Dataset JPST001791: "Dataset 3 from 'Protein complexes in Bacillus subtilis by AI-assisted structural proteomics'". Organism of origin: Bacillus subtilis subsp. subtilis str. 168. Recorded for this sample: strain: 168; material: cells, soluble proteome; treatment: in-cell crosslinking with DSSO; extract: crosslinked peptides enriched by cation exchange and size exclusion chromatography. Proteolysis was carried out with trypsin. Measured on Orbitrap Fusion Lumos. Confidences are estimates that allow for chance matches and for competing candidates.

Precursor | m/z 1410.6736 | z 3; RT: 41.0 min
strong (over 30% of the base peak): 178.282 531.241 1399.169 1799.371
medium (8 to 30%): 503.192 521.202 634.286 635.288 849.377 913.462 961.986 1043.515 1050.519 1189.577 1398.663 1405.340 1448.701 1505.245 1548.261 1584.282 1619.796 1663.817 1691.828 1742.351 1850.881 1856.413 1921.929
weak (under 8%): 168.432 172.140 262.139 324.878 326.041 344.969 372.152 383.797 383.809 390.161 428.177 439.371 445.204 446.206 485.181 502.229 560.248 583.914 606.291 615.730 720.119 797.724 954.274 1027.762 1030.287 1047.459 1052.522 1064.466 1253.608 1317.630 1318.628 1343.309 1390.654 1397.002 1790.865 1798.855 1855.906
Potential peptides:
* STNSMINTGSAASIVYQQGAYYANGEFIQIHPTAIPGDDK (90%)
Molecular formula: C185H281N49O63S
Error: -0.5 ppm
Cleavages seen: 13 of 39
Source protein: Succinate dehydrogenase flavoprotein subunit (sdhA, P08065)
Peak identities: 262.139 -> y2 | 531.241 -> y5 | 913.462 -> y9 | 1050.519 -> y10 | 961.986 -> y18++ | 1043.515 -> y19++ | 1398.663 -> y25++ | 1548.261 -> y28++ | 1798.855 -> y34++ | 390.161 -> b4 | 521.202 -> b5 | 634.286 -> b6 | 849.377 -> b8 | 1064.466 -> b11 | 1663.817 -> y15-NH3 | 372.152 -> b4-H2O | 503.192 -> b5-H2O | 606.291 -> a6 | 446.206 -> internal NSMI | 1399.169 -> y25++ isotope